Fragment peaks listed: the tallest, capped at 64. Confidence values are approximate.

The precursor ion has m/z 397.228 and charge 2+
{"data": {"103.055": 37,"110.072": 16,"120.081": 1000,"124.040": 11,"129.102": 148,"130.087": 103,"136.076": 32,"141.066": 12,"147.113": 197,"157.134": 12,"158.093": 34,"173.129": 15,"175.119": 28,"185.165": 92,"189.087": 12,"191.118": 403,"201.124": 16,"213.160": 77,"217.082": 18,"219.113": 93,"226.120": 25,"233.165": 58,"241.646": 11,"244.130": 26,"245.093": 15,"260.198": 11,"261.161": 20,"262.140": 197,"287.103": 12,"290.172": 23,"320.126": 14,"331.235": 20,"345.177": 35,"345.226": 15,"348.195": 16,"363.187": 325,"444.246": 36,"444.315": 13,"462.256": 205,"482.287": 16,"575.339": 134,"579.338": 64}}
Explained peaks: 120.081 (immonium F); 129.102 (y1-H2O); 130.087 (y1-NH3); 147.113 (y1); 173.129 (internal-VT-CO); 185.165 (internal-IV-CO); 189.087 (internal-TD-CO); 191.118 (a2); 201.124 (internal-VT); 213.160 (internal-IV); 217.082 (internal-TD); 219.113 (b2); 233.165 (internal-FI-CO); 244.130 (y2-H2O); 261.161 (internal-FI); 262.140 (y2); 345.177 (y3-H2O); 363.187 (y3); 444.246 (y4-H2O); 462.256 (y4); 575.339 (y5)
Candidate peptides:
- AFIVTDK 0.99
Monoisotopic mass: 792.4382 Da
Share of listed intensity explained: 88%
Bonds covered: 5 of 6
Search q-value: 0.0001
Protein: Aldehyde-alcohol dehydrogenase (adhE, A0A0B7H3C5)
Residues: 479-485

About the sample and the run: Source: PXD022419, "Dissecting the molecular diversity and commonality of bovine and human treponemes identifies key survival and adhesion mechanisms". The sample: material: cell pellet. Cleaved with trypsin. Instrument for these spectra: Q Exactive.